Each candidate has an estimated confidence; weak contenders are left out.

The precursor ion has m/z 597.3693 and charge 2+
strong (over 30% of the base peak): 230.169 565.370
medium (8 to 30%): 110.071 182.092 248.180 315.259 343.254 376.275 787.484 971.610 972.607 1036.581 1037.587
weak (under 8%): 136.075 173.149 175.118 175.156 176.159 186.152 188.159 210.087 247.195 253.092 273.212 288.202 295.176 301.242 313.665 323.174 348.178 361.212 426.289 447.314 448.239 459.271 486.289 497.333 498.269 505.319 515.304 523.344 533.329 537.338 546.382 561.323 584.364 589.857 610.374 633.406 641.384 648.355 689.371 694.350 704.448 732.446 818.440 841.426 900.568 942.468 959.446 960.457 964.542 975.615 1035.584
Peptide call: [TMT6plex]-IM[Oxidation]ASGIK[TMT6plex], 0.99
Modifications: a TMT 6/10/11-plex tag on the N-terminus, oxidation on M2 and a TMT 6/10/11-plex tag on K7
Formula: C47[13C]8H98N10[15N]2O14S
Calculated monoisotopic mass: 1192.7255 Da
Precursor mass error: -1.2 ppm
Backbone bonds with an ion: 5 of 6
Annotation: 565.370 [p-64(2+)]; 230.169 [tag ion]; 376.275 [y1]; 315.259 [a1]; 787.484 [y6-64]; 343.254 [b1]; 546.382 [y3]; 633.406 [y4]; 704.448 [y5]; 641.384 [b5-64]; 426.289 [b2-64]; 561.323 [b3]; 533.329 [a3]; 648.355 [b4]

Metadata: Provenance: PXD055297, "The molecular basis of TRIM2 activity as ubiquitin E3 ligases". The study covers Homo sapiens and Mus musculus. Sample details: method: TMT isobaric labelling, high pH reversed-phase fractionation, nanoLC-MS/MS DDA; fraction: fraction 3. Protease: trypsin. Fragmentation type: HCD.